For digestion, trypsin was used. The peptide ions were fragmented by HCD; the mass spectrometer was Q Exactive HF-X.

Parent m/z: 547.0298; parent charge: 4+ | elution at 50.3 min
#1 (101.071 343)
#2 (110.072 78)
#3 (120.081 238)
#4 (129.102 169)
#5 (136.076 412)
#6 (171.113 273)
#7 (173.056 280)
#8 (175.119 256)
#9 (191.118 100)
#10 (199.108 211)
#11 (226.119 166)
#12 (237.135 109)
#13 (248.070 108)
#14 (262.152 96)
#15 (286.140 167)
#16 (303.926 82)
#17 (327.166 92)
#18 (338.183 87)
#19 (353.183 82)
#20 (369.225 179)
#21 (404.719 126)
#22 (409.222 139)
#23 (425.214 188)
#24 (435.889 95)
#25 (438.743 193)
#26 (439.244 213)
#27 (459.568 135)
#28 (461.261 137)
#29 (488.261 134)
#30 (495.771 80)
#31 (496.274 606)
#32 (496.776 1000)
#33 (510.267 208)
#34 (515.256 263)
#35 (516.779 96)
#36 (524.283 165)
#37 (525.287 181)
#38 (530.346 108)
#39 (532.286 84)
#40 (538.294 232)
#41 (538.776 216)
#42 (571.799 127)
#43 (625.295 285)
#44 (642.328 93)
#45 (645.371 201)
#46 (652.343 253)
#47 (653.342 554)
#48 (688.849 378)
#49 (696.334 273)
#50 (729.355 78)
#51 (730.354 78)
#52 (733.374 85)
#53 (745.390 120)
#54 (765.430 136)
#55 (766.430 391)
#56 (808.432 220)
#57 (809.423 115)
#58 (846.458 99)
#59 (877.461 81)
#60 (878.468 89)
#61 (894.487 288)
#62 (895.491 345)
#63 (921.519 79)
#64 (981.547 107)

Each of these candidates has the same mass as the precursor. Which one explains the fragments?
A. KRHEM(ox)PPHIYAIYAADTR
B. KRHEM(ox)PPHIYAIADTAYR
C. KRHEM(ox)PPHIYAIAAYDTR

B, that is, KRHEM(ox)PPHIYAIADTAYR. Matching b and y ions: 10 for A, 13 for B and 11 for C.

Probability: 0.99
Interpreted peaks: 136.08: imm Y, 688.85: b11(2+), 625.30: y5, 696.33: y6, 515.26: b8(2+), 175.12: y1, 510.27: y4, 409.22: y3, 459.57: b11(3+), 571.80: b9(2+), 745.39: b12(2+), 809.42: y7, 435.89: b10(3+), 338.18: y2, 110.07: imm H
Probably mixed in: TPQIQVYSR, 2+, precursor 546.30. Ions: 199.11: b2, 262.15: y2, 327.17: b3, 425.21: y3, 524.28: y4, 652.34: y5, 765.43: y6